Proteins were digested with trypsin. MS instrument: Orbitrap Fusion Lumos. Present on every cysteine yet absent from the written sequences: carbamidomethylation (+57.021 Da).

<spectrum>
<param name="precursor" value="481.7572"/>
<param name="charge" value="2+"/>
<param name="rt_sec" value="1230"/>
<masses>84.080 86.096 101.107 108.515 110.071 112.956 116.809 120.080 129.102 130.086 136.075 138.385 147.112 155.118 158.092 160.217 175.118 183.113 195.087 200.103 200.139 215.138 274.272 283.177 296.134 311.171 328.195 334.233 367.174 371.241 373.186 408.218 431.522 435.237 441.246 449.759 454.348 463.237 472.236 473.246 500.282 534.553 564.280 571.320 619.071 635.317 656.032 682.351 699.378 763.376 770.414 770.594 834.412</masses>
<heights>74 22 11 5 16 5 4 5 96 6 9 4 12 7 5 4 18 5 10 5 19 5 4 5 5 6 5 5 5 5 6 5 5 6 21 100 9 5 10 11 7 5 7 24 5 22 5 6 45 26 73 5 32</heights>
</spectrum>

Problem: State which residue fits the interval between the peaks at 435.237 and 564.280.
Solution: The match is glutamate (E): gap 129.043, residue mass 129.043.

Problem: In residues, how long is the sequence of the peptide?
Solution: The peptide has 8 residues.

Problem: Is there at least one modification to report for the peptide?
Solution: Yes. What should be reported: oxidation on M7.

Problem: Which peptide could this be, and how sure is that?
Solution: KAQAELM(ox)R
How sure: 0.99

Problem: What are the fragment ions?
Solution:
- 84.080: Imm-K-17
- 86.096: Imm-L/I
- 101.107: a1
- 158.092: y1-17
- 175.118: y1
- 183.113: b2-17
- 200.139: b2
- 311.171: b3-17
- 328.195: b3
- 371.241: y3-64
- 373.186: y6-18^2
- 435.237: y3
- 449.759: p-64^2
- 473.246: p-17^2
- 500.282: y4-64
- 564.280: y4
- 571.320: y5-64
- 635.317: y5
- 699.378: y6-64
- 763.376: y6
- 770.414: y7-64
- 834.412: y7

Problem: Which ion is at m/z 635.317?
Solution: Peak at m/z 635.317, assigned y5: the last 5 residues (AELMR), charge 1+.

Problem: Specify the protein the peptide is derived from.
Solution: TPR domain protein (PIOMA14_I_1167, A0A0S3UJQ8), residues 190 to 197; number of other genes with the same peptide: 11.